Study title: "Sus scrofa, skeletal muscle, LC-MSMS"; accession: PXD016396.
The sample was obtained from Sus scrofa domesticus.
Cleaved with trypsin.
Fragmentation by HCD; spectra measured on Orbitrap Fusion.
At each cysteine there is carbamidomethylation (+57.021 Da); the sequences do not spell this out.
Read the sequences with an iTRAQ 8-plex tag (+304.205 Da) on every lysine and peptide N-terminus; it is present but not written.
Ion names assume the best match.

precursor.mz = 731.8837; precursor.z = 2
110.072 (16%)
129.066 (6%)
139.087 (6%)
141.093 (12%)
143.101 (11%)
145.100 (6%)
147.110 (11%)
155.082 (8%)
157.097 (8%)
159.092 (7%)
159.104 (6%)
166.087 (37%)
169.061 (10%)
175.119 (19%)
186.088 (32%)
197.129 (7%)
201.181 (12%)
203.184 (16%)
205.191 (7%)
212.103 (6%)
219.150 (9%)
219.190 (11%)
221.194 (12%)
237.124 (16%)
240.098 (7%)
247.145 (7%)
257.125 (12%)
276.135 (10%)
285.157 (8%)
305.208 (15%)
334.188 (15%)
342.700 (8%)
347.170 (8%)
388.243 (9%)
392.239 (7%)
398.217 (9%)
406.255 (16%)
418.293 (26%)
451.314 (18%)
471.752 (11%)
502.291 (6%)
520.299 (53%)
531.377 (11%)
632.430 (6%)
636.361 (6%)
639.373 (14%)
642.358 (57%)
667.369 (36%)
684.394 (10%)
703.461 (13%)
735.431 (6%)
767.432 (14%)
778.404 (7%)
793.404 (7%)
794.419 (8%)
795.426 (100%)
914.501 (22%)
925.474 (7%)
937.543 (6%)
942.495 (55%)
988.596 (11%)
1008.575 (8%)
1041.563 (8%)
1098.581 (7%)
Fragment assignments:
795.43 b4
942.50 b5
520.30 b2
166.09 y1
667.37 b3
914.50 a5
406.26 b1
237.12 y2
767.43 a4
639.37 a3
257.13 internal-GQA
285.16 internal-VGQ
1041.56 b6
347.17 y3-H2O
778.40 b4-NH3
925.47 b5-NH3
1098.58 b7
502.29 b2-H2O
Putative peptide: TNFQFVGQAF
Match probability: 99%
Modified residues: only the fixed ones
Matched intensity: 45%
Bond coverage: 9 of 9
Observed mass: 1461.753 Da
Peptide ends: one end was not made by the enzyme